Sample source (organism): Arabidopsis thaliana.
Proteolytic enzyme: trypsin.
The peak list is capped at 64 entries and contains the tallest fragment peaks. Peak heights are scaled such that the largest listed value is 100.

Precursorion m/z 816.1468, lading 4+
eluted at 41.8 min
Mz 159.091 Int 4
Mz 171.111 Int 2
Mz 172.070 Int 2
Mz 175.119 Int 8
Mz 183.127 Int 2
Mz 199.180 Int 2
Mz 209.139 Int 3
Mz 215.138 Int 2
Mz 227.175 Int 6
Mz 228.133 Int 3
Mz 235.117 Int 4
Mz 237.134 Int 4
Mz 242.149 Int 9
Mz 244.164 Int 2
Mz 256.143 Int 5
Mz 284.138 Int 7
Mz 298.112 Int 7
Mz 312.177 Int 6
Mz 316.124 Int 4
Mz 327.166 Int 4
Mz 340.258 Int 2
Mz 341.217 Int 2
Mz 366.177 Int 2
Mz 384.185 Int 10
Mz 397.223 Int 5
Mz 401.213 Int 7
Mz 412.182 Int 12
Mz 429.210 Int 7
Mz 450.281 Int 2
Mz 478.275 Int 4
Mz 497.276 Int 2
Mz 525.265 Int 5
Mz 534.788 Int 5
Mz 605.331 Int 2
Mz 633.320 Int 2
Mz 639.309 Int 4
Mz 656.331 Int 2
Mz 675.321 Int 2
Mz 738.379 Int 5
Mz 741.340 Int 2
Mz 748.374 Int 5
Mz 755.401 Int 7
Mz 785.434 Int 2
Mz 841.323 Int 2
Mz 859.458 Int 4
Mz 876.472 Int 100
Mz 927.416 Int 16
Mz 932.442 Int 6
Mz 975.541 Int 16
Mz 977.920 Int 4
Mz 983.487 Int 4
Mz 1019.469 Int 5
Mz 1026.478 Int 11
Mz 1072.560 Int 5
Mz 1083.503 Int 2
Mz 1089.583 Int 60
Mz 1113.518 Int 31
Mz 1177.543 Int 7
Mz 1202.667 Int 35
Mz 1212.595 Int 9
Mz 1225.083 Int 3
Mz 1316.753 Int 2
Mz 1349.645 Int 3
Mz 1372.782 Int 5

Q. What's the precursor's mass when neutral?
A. 3260.558 Da, calculated as (m/z − 1.00728) × 4.

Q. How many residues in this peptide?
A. 27 residues in total.

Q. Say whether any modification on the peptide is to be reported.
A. Modifications to report: none.

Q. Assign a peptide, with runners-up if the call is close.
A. IQVHPTHPWLVTADDSDHVSVWNWEHR [confident]

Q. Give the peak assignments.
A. 159.091 (imm. W); 175.119 (y_1); 242.149 (b_2); 312.177 (y_2); 341.217 (b_3); 397.223 (int(PWL)); 450.281 (a_4); 478.275 (b_4); 605.331 (b_10++); 675.321 (y_10++); 741.340 (y_5); 927.416 (y_6); 1026.478 (y_7); 1083.503 (y_18++); 1113.518 (y_8); 1212.595 (y_9); 1225.083 (y_20++); 1349.645 (y_10)

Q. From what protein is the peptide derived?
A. Transducin/WD40 repeat-like superfamily protein (TWD40-2, F4KIH8), residues 17 to 43 (other genes whose proteins hold it: 4).

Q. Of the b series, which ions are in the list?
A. b2, b3, b4 and b10.

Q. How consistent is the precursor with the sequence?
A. The theoretical value, m/z 816.1458, yields a relative error of +1.2 ppm.

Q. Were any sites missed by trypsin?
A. No missed sites.